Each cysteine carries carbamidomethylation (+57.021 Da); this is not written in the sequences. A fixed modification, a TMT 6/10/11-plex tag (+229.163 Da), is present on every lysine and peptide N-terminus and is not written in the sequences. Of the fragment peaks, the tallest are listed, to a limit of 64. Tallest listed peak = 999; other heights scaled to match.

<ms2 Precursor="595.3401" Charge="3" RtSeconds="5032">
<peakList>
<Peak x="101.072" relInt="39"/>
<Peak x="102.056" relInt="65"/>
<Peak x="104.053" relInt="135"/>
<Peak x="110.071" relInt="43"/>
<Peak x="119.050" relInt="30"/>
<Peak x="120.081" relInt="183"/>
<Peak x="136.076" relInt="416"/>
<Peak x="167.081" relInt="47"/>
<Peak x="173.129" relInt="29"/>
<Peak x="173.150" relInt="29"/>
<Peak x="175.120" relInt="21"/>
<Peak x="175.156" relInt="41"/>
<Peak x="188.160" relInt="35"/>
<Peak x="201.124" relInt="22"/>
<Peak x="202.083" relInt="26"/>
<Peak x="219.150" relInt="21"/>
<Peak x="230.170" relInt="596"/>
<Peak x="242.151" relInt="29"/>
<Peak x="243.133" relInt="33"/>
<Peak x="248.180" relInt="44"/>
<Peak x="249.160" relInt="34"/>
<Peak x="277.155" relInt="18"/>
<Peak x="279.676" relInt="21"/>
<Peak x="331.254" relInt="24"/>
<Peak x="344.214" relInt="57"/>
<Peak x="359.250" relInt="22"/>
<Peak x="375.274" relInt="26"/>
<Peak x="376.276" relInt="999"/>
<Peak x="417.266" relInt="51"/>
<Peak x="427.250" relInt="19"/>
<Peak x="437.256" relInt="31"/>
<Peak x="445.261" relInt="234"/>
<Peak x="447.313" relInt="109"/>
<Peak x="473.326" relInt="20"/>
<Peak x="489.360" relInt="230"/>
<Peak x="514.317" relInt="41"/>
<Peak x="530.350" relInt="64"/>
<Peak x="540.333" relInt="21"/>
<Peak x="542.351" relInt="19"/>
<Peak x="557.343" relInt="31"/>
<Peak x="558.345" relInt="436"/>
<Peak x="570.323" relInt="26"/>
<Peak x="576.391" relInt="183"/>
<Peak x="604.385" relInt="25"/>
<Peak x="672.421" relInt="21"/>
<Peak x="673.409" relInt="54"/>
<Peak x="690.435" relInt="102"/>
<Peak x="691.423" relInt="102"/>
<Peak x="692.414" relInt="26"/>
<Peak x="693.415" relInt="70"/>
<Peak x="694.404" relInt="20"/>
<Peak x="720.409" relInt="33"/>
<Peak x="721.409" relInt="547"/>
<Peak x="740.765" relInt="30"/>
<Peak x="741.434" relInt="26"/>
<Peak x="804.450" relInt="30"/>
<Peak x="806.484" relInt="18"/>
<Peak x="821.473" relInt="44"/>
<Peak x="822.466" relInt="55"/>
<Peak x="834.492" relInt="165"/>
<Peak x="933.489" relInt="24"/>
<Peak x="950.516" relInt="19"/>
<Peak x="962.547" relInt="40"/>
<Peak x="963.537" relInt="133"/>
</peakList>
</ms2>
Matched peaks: 376.276 y1 | 489.360 y2 | 576.391 y3 | 690.435 y4 | 821.473 y5 | 950.516 y6 | 344.214 b1 | 445.261 b2 | 558.345 b3 | 721.409 b4 | 834.492 b5 | 963.537 b6 | 359.250 y1-NH3 | 672.421 y4-H2O | 673.409 y4-NH3 | 804.450 y5-NH3 | 933.489 y6-NH3 | 427.250 b2-H2O | 540.333 b3-H2O | 417.266 a2 | 530.350 a3 | 693.415 a4 | 173.129 int SL-CO | 201.124 int SL | 202.083 int NS | 243.133 int LE | 249.160 int LY-CO | 277.155 int LY | 102.056 E immonium | 104.053 M immonium | 136.076 Y immonium | 230.170 whole tag
Call: NTLYLEMNSLK
Confidence in the match: fairly high
Alternatives: NTLYLQMDSLK (very low)
Different peptides fit this precursor.
Mods: only the fixed ones | Formula: C74[13C]8H136N16[15N]2O23S | Monoisotopic mass: 1782.9956 Da | Explained intensity: 79% | Bond coverage: 10 of 10 | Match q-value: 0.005 | Protein match: IgH variable region (A0A291NGW7) | Taxon: Felis catus | Observed mass: 1782.998 Da | Residues whose order the peaks leave open: none

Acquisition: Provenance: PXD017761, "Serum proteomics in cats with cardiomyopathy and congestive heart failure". organism=Felis catus. The sample: material: serum. Protease for the digest: trypsin. Run on Q Exactive.